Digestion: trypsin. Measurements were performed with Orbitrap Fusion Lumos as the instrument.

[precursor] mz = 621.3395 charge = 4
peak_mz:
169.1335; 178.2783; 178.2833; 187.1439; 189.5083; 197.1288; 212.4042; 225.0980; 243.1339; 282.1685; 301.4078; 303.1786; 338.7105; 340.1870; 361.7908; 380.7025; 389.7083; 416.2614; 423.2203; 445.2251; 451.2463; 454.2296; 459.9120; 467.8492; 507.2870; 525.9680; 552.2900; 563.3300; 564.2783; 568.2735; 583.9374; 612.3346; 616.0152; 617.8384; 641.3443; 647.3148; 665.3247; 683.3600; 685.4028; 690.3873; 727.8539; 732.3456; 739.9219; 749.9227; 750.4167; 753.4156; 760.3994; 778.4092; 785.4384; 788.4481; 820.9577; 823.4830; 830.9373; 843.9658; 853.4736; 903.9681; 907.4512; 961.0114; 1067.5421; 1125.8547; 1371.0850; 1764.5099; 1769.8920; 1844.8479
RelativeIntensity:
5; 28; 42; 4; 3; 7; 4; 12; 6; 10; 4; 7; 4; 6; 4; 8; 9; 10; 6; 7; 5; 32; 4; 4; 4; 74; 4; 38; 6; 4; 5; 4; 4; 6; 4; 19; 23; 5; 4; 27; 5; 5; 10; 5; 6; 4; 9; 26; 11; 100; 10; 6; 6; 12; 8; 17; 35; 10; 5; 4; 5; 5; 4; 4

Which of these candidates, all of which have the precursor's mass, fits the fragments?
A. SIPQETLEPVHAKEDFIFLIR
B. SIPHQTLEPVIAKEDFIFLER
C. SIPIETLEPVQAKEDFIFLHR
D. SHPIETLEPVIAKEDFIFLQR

Option D, SHPIETLEPVIAKEDFIFLQR. b and y ions matched in the spectrum: 0 for A, 3 for B, 2 for C and 21 for D.

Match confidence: 0.99
Annotation:
| m/z | ion |
|---|---|
| 169.13 | int(PV-CO) |
| 197.13 | int(PV) |
| 225.10 | b2 |
| 243.13 | int(IE) |
| 282.17 | y4^2 |
| 303.18 | y2 |
| 338.71 | y5^2 |
| 340.19 | int(PIE) |
| 380.70 | b7-H2O^2 |
| 389.71 | b7^2 |
| 416.26 | y3 |
| 445.23 | b8-H2O^2 |
| 454.23 | b8^2 |
| 525.97 | y13^3 |
| 552.29 | b10^2 |
| 563.33 | y4 |
| 564.28 | b5 |
| 647.31 | b6-H2O |
| 665.32 | b6 |
| 683.36 | int(PIETLE) |
| 690.39 | y11^2 |
| 739.92 | y12^2 |
| 750.42 | a7 |
| 753.42 | y19^3 |
| 760.40 | b7-H2O |
| 778.41 | b7 |
| 788.45 | y13^2 |
| 823.48 | y6 |
| 843.97 | y14-H2O^2 |
| 903.97 | b16^2 |
| 907.45 | b8 |
| 1067.54 | y8 |